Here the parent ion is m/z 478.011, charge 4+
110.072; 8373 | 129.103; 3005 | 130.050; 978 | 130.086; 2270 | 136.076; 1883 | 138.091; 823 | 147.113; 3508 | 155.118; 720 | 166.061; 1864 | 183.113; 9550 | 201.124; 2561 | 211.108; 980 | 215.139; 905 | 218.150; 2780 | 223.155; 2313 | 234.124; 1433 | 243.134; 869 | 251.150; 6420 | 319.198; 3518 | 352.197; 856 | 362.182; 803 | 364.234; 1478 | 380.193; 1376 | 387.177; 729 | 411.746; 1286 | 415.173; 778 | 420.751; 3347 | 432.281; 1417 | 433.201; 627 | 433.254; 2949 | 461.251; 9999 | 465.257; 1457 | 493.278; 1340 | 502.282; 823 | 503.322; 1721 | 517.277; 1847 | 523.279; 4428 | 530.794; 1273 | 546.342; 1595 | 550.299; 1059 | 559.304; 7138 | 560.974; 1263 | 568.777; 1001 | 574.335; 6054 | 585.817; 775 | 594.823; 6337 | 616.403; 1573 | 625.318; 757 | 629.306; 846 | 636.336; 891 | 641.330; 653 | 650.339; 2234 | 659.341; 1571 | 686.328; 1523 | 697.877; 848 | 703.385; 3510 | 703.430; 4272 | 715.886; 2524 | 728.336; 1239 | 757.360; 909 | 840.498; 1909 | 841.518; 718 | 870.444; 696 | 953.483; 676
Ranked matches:
  EVIHLEAGGYHSLALTAK (99%)
Theoretical neutral mass: 1908.0105 Da; Bond coverage: 16 of 17; Taxon: Homo sapiens; Observed mass: 1908.015 Da; Order not fixed by the main ion series: E1-V2
Assigned peaks: 461.251 is b4-H2O+; 110.072 is immonium H; 559.304 is y11++; 251.150 is int. IH; 594.823 is y12++; 574.335 is b5-H2O+; 523.279 is y15+++; 703.430 is y7+; 319.198 is y3+; 703.385 is b6-H2O+; 147.113 is y1+; 420.751 is y8++; 129.103 is y1-H2O+; 218.150 is y2+; 201.124 is a2+; 715.886 is y14++; 223.155 is int. IH-CO; 130.086 is y1-NH3+; 650.339 is y13-H2O++; 840.498 is y8+; 136.076 is immonium Y; 503.322 is y5+; 616.403 is y6+; 659.341 is y13++; 364.234 is int. IHL; 432.281 is y4+; 380.193 is int. HLE; 493.278 is y9-H2O++; 411.746 is y8-H2O++; 530.794 is y10++; 560.974 is y16+++; 550.299 is y11-H2O++; 211.108 is b2-H2O+; 215.139 is int. LT; 243.134 is int. LE; 502.282 is y9++; 362.182 is int. HLE-H2O; 415.173 is int. GGYH; 585.817 is y12-H2O++

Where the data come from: The sample material stems from Homo sapiens. Enzymatic digestion was performed using trypsin. Fragmentation used: HCD.